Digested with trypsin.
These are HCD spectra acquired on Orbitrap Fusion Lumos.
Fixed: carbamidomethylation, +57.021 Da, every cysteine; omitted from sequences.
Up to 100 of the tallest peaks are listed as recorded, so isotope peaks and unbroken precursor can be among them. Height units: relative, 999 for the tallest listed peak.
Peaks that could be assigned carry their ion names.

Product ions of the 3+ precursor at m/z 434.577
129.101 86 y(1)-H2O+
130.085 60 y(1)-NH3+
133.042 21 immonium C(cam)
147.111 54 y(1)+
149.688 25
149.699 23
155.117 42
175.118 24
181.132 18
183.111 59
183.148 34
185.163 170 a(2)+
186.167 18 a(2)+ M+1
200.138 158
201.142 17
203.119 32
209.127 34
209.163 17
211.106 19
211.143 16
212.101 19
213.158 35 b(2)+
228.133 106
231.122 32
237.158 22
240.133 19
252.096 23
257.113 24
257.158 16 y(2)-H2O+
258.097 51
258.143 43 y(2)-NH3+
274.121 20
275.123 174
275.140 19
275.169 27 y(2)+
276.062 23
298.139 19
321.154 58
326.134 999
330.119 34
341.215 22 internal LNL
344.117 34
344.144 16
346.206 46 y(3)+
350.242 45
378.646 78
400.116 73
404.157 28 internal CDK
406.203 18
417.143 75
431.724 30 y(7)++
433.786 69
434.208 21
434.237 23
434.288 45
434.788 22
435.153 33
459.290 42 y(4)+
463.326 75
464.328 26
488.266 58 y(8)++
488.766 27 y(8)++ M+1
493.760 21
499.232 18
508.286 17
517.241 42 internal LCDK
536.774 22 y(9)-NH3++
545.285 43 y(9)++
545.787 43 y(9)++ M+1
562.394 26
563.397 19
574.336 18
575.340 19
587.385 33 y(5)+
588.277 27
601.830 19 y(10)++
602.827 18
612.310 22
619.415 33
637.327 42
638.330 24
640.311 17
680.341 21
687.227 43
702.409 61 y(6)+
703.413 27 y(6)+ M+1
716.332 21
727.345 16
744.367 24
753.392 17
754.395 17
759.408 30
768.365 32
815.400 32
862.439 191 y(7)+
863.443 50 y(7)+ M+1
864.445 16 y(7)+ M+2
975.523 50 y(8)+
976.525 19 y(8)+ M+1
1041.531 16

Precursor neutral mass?
Computed: 1300.709 Da. Method: (m/z − 1.00728) × 3.

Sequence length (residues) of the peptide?
A total of 11 residues.

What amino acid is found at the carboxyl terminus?
K (lysine).

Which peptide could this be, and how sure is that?
VLNLCDKLAQK
Certainty: almost certain

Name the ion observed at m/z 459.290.
mz=459.290; ion=y(4)+; description=the last 4 residues (LAQK), charge 1+

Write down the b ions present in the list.
b2.